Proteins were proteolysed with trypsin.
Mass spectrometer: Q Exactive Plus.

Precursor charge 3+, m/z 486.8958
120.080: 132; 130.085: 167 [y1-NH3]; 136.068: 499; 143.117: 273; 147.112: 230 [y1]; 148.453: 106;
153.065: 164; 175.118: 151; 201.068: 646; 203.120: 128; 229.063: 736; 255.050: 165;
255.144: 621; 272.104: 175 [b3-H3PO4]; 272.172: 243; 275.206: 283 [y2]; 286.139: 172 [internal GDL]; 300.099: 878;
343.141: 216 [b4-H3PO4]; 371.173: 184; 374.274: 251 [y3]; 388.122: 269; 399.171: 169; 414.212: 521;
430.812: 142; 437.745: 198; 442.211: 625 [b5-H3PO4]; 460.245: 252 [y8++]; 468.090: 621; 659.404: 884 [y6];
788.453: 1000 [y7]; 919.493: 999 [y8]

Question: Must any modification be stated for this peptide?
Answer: Yes. Modification list: phosphorylation on S2.

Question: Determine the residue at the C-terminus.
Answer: It is lysine (K).

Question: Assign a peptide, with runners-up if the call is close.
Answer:
* AS[+79.9663]MAVMEGDLVKK	almost certain

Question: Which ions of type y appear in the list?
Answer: y1, y2, y3, y6, y7 and y8.